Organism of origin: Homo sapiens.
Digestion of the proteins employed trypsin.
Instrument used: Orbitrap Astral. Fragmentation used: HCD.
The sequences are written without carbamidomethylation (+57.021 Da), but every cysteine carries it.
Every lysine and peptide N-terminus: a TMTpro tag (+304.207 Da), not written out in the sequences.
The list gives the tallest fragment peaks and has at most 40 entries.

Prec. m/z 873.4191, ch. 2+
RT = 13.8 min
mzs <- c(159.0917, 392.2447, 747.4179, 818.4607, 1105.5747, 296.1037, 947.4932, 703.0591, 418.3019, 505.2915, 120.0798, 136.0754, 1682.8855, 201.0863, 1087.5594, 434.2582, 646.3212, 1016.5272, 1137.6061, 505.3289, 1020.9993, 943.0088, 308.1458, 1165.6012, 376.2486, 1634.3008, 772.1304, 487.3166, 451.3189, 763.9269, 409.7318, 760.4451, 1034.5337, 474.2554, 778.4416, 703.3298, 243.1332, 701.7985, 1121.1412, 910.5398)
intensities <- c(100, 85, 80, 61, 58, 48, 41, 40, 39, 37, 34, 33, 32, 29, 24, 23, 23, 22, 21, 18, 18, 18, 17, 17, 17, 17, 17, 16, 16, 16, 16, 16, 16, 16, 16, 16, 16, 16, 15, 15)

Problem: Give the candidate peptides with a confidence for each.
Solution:
* EALEAESAWCYL, 0.99

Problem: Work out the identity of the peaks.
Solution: 136.0754 = immonium Y | 159.0917 = immonium W | 201.0863 = internal-EA | 243.1332 = internal-LE | 434.2582 = b1 | 505.2915 = b2 | 747.4179 = b4 | 818.4607 = b5 | 947.4932 = b6 | 1016.5272 = b7-H2O | 1034.5337 = b7 | 1087.5594 = b8-H2O | 1105.5747 = b8

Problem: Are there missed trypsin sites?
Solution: Missed sites: 0.

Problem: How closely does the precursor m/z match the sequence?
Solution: That is an error of -3.8 ppm, since the calculated m/z is 873.4224.

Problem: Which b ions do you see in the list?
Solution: b1, b2, b4, b5, b6, b7 and b8.

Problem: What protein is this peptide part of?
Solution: Plectin (PLEC, Q15149), residues 3812 to 3823.